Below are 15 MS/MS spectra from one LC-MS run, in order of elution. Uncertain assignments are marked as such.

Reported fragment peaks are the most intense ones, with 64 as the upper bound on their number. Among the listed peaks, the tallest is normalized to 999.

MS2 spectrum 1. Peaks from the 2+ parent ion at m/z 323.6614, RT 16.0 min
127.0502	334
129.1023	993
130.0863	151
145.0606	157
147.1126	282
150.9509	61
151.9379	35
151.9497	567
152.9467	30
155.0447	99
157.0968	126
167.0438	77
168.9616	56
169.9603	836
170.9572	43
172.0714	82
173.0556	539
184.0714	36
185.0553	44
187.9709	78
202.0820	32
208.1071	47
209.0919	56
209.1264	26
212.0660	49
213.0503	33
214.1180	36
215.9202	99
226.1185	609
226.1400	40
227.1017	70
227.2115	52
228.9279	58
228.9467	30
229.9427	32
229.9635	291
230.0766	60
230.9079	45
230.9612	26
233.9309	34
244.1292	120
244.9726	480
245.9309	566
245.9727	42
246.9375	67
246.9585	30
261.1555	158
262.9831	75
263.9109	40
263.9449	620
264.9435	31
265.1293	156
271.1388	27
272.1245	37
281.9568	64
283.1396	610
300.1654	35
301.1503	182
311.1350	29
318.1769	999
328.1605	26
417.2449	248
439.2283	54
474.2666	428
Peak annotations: y1 +K (147.1126), y2 +N (261.1555), y3 +G (318.1769), b3 +GGV (214.1180), y1-H2O (129.1023), y1-NH3 (130.0863), y2-NH3 (244.1292), y3-H2O (300.1654), y3-NH3 (301.1503), b4-H2O (311.1350)
Candidates:
1. GGVDGNK [fairly high, 85%]
Chemical formula: C25H43N9O11; Calculated mass: 645.3082 Da; Intensity explained: 26%; Specificity: one end was not made by the enzyme

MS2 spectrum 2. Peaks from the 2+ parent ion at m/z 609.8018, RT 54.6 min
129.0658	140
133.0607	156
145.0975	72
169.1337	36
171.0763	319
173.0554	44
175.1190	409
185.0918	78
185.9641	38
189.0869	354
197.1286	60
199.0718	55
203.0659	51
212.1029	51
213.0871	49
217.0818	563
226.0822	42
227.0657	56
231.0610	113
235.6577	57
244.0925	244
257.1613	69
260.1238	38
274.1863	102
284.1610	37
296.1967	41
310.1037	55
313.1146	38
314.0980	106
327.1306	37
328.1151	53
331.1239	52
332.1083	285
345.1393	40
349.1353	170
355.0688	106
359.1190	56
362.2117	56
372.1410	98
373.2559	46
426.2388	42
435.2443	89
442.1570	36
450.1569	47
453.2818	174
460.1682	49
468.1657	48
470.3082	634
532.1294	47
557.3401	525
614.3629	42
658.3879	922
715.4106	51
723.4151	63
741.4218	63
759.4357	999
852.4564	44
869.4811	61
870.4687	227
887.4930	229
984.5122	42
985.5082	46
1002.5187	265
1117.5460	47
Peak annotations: y1 +R (175.1190), y2 +V (274.1863), y3 +V (373.2559), y4 +P (470.3082), y5 +S (557.3401), y6 +T (658.3879), y7 +T (759.4357), y8 +Q (887.4930), y9 +D (1002.5187), y10 +D (1117.5460), b2 +TD (217.0818), b3 +D (332.1083), b4 +Q (460.1682), y2-NH3 (257.1613), y4-NH3 (453.2818), y7-H2O (741.4218), y8-H2O (869.4811), y8-NH3 (870.4687), y8-H2O^2+ (435.2443), y9-H2O (984.5122), b2-H2O (199.0718), b3-H2O (314.0980), b4-H2O (442.1570), a2 (189.0869), int(PV-CO) (169.1337), int(SP) (185.0918), int(PV) (197.1286), int(DD-CO) (203.0659), int(DD) (231.0610), int(DQ) (244.0925), int(SPV) (284.1610), int(PVV) (296.1967), int(DQT-H2O) (327.1306), int(DQT) (345.1393), int(DDQ) (359.1190), y9-H2O M+1 (985.5082)
Candidates:
1. TDDQTTSPVVR [high, 99%]
Chemical formula: C49H83N15O21; Calculated mass: 1217.5888 Da; Intensity explained: 78%; Specificity: one end was not made by the enzyme

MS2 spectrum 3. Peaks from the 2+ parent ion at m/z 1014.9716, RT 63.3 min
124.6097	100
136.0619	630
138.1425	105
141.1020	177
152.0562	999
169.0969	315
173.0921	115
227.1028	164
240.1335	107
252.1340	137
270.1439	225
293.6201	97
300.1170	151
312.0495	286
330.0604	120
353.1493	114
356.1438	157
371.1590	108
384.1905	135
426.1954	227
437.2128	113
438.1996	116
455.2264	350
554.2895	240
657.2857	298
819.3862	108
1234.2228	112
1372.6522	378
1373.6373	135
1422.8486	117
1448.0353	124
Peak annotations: y8 (819.3862), y13 (1372.6522), b3 +SDP (300.1170), b4 +A (371.1590), b7 +TNA (657.2857), b4-H2O (353.1493)
Candidates:
1. SDPATNAPEAQKPEETTTAA [low, 60%]

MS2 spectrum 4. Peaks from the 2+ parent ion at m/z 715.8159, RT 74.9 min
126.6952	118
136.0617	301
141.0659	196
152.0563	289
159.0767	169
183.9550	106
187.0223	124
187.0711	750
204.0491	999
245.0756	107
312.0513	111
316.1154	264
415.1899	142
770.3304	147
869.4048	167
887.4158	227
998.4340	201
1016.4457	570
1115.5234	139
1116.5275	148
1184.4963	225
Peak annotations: y7 (887.4158), y8 +E (1016.4457), y9 +V (1115.5234), b2 +AD (187.0711), b3 +E (316.1154), b4 +V (415.1899), b10 (1184.4963), y7-H2O (869.4048), y8-H2O (998.4340), a2 (159.0767), int(DE) (245.0756), y9 M+1 (1116.5275)
Candidates:
1. ADEVEERPEELD [fairly high, 85%]
Chemical formula: C58H91N15O27; Calculated mass: 1429.6209 Da; Intensity explained: 57%; Specificity: one end was not made by the enzyme

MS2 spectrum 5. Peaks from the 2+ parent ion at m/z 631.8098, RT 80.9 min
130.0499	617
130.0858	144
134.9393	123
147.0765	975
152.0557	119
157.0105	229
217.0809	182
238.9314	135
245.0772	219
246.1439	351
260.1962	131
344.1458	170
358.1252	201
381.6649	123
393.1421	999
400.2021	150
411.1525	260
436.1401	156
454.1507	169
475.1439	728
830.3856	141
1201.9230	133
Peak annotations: y1 +Q (147.0765), y2 +V (246.1439), b2 +ED (245.0772), b3 +V (344.1458), y1-NH3 (130.0499), a2 (217.0809)
Candidates:
1. EDVVESSATVVQ [medium, 80%]

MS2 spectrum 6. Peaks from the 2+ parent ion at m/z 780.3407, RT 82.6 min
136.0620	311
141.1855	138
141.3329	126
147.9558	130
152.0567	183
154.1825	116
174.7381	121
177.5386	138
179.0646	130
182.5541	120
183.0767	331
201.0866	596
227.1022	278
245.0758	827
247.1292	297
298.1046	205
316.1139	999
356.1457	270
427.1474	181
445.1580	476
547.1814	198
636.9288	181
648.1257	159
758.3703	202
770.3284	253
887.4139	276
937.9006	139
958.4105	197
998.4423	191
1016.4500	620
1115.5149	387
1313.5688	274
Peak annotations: y2 +LD (247.1292), y6 (758.3703), y7 +E (887.4139), y8 +E (1016.4500), y9 +V (1115.5149), b2 +(+27.99)-TA (201.0866), b3 +D (316.1139), b4 +E (445.1580), b8 (958.4105), b11 +PEE (1313.5688), y8-H2O (998.4423), b2-H2O (183.0767), b3-H2O (298.1046), b4-H2O (427.1474), int(PE) (227.1022), int(DE) (245.0758), int(PEE) (356.1457)
Candidates:
1. (+27.99)-TADEVEERPEELD [fairly high, 90%]
Chemical formula: C63H98N16O30; Calculated mass: 1558.6635 Da; Intensity explained: 73%

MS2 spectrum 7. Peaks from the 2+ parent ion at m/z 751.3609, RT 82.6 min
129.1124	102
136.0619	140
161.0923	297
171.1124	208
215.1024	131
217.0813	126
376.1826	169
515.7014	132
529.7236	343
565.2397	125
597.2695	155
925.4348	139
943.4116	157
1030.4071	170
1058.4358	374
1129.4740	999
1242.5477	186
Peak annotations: y2 +AA (161.0923), b2 +VD (215.1024), b6 (597.2695), b10 (943.4116), b11 +D (1058.4358), b11^2+ (529.7236), b12 +A (1129.4740), b12^2+ (565.2397), b13 +L (1242.5477), int(VA) (171.1124), int(TD) (217.0813)
Candidates:
1. VDASSHSSATDALVAA [fairly high, 90%]
Chemical formula: C61H100N18O26; Calculated mass: 1500.7056 Da; Intensity explained: 78%; Specificity: one end was not made by the enzyme

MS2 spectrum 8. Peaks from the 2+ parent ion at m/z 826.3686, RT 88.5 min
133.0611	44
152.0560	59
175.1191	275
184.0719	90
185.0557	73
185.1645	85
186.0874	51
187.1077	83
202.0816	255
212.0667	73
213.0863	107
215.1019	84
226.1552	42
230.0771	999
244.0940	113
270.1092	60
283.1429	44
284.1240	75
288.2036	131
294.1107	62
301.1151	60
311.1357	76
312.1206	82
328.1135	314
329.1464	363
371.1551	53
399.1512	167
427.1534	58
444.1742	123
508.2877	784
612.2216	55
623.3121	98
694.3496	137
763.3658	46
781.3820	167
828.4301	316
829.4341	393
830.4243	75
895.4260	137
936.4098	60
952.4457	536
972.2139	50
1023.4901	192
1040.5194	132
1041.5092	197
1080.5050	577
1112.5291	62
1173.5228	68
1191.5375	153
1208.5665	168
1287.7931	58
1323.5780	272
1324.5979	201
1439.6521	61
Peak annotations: y1 +R (175.1191), y2 +I (288.2036), y4 +GY (508.2877), y5 +D (623.3121), y6 +A (694.3496), y7 +S (781.3820), y8 +N (895.4260), y9 +G (952.4457), y10 +A (1023.4901), y11 +G (1080.5050), y12 +Q (1208.5665), y13 +D (1323.5780), b2 +ND (230.0771), b3 +V (329.1464), b4 +D (444.1742), y7-H2O (763.3658), y12-NH3 (1191.5375), b2-H2O (212.0667), b3-H2O (311.1357), b3-NH3 (312.1206), b6-NH3 (612.2216), a2 (202.0816), int(QG) (186.0874), int(DV-CO) (187.1077), int(DV) (215.1019), int(DQ) (244.0940), int(DQG) (301.1151)
Candidates:
1. NDVDQGAGNSADGYIR [high, 99%]
Chemical formula: C66H102N22O28; Calculated mass: 1650.7234 Da; Intensity explained: 67%; Specificity: one end was not made by the enzyme

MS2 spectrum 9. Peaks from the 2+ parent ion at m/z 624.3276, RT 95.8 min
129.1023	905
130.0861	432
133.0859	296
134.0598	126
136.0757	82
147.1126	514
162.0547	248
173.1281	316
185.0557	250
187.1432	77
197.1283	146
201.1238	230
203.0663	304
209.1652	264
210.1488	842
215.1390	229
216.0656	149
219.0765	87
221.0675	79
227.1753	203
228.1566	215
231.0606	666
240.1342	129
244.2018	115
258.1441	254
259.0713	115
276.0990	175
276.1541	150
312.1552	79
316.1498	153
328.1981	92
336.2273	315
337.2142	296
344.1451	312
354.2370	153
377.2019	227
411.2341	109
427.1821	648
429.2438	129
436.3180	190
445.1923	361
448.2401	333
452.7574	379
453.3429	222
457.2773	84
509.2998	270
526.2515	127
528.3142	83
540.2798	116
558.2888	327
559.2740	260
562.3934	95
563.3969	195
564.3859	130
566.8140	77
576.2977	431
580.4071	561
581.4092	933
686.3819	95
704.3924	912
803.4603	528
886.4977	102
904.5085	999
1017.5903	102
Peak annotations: y1 +K (147.1126), y2 +E (276.1541), y3 +T (377.2019), y4 +A (448.2401), y5 +Q (576.2977), y6 +K (704.3924), y7 +V (803.4603), y8 +T (904.5085), y8^2+ (452.7574), y9 +I (1017.5903), y9^2+ (509.2998), y10^2+ +D (566.8140), b2 +DD (231.0606), b3 +I (344.1451), b4 +T (445.1923), y1-H2O (129.1023), y1-NH3 (130.0861), y2-H2O (258.1441), y5-H2O (558.2888), y5-NH3 (559.2740), y6-H2O (686.3819), y8-H2O (886.4977), b4-H2O (427.1821), b5-H2O (526.2515), a2 (203.0663), a3 (316.1498), int(TV-CO) (173.1281), int(IT-CO) (187.1432), int(IT-H2O) (197.1283), int(TV) (201.1238), int(IT) (215.1390), int(KQA) (328.1981), int(KQAT) (429.2438), int(TVKQ) (457.2773)
Candidates:
1. DDITVKQATEK [high, 99%]
Chemical formula: C52H90N14O21; Calculated mass: 1246.6405 Da; Intensity explained: 62%; Specificity: one end was not made by the enzyme

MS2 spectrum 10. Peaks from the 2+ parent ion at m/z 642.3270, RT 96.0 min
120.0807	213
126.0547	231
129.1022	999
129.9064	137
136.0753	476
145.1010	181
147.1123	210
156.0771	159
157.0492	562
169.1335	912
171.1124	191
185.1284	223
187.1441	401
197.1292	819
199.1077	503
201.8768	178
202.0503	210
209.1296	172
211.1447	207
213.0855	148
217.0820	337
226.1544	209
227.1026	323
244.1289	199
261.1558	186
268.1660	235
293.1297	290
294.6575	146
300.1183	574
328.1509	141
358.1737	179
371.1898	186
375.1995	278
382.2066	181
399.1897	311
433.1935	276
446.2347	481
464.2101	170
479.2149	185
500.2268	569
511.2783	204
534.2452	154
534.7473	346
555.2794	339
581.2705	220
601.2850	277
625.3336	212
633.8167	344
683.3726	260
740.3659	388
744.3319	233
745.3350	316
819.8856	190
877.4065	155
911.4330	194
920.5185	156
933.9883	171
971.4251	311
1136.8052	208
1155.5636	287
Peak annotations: y4 (433.1935), y6 +PA (601.2850), y11 (1155.5636), b2 +KP (226.1544), b5 +EEA (555.2794), b6 +K (683.3726), y2-H2O (217.0820), b2-NH3 (209.1296), b7-NH3^2+ (382.2066), prec-NH3^2+ (633.8167)
Candidates:
1. KPEEAKPAPTES [medium, 75%]

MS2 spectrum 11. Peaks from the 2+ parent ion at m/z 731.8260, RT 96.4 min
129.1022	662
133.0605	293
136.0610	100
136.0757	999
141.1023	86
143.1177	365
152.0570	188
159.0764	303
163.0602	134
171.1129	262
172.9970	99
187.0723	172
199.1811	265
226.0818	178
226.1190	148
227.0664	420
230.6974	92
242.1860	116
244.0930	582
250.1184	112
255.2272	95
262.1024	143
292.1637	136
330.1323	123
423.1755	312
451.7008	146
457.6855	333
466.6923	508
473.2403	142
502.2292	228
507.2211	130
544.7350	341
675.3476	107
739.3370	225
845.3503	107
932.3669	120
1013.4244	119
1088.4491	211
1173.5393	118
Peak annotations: y1 +N (133.0605), y2 +E (262.1024), b2 +DA (187.0723), b7 (845.3503), b7^2+ (423.1755), b8 +S (932.3669), b8^2+ (466.6923), b10 +VG (1088.4491), b10^2+ (544.7350), y2-H2O (244.0930), b8-H2O^2+ (457.6855), b9-H2O (1013.4244), b9-H2O^2+ (507.2211), a2 (159.0764), int(GI-CO) (143.1177), int(GI) (171.1129), int(YK) (292.1637), immonium Y (136.0757)
Candidates:
1. DAYKDDHSVGIEN [high, 99%]
Chemical formula: C61H91N17O25; Calculated mass: 1461.6372 Da; Intensity explained: 59%; Specificity: one end was not made by the enzyme

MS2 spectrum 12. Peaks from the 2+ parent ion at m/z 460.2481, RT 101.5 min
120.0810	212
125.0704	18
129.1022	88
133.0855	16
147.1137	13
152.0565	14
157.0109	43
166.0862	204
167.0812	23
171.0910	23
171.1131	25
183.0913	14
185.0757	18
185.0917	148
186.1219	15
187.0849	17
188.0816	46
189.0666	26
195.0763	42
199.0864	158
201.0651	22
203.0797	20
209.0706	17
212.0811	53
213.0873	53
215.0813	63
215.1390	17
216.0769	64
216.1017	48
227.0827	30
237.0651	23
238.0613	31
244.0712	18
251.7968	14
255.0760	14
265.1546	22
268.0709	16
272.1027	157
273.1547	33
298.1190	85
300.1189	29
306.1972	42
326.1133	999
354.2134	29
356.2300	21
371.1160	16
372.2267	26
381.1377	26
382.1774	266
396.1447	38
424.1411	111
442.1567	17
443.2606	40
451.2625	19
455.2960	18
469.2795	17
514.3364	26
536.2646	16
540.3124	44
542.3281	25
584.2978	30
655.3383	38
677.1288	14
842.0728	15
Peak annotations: y1 +F (166.0862), y2 +V (265.1546), b3 +DKK (372.2267), b4 +P (469.2795), b6 +EG (655.3383), b3-H2O (354.2134), b4-H2O (451.2625), immonium F (120.0810)
Candidates:
1. DKKPEGVF [low, 50%]

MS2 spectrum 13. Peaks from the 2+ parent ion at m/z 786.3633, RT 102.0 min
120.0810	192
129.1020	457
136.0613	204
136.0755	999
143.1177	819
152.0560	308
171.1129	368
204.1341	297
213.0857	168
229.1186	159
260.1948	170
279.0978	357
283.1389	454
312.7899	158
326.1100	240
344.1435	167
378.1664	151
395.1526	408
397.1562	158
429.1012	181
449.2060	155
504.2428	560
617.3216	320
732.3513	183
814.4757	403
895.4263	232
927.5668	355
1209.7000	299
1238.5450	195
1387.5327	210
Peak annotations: y2 +GK (204.1341), y6 (504.2428), y7 +L (617.3216), y8 +D (732.3513), y9 +Y (895.4263), y12 +DVE (1238.5450), b2 +AV (171.1129), b4 +YD (449.2060), y1-H2O (129.1020), a2 (143.1177), int(VE) (229.1186), int(YD) (279.0978), int(DVE) (344.1435), int(VYD) (378.1664), immonium Y (136.0755)
Candidates:
1. AVYDVEYDLGGGEGK [high, 99%]
Chemical formula: C69H102N16O26; Calculated mass: 1570.7151 Da; Intensity explained: 58%; Specificity: one end was not made by the enzyme

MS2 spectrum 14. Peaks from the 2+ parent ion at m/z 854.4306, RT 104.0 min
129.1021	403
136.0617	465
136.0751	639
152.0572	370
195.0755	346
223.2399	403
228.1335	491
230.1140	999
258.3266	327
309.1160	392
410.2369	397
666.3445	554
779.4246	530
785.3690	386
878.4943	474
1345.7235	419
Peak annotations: y6 (666.3445), y7 +L (779.4246), y8 +V (878.4943), b2 +TQ (230.1140), y1-H2O (129.1021), immonium Y (136.0751)
Candidates:
1. TQGGSNADVVLADAYVK [fairly high, 90%]
Chemical formula: C73H118N20O27; Calculated mass: 1706.8475 Da; Intensity explained: 47%; Specificity: one end was not made by the enzyme

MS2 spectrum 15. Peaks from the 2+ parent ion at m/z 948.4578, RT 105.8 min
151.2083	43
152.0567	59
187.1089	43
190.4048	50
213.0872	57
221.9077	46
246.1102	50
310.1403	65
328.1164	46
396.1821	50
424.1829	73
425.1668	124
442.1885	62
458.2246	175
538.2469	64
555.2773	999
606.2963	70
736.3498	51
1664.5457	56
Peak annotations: y4 (458.2246), y5 +P (555.2773), b3 +SGT (246.1102), b7 (736.3498), y5-NH3 (538.2469), int(PD) (213.0872), int(PPD) (310.1403), int(PPDN) (424.1829)
Candidates:
1. SGTLTFEKSTM(+15.99)AAPPDNL [low, 60%]

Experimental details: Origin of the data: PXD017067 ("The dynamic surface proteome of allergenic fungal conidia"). The study profiles surface-exposed and secreted proteins of allergenic fungal conidia by trypsin shaving, comparing the Aspergillus fumigatus surface proteome across growth temperatures and germination stages, and extends the comparison to Alternaria alternata, Penicillium rubens and Cladosporium herbarum. Live conidia washed in ammonium bicarbonate, shaved with trypsin for 5 min, filtered and dried; secreted proteins purified by C4 SPE and digested. Nano-RSLC C18 reversed-phase, Q Exactive Plus/HF, positive mode, Top10 DDA with HCD. Experimental condition: strain: CEA10; material: resting conidia. The proteins were cleaved with trypsin.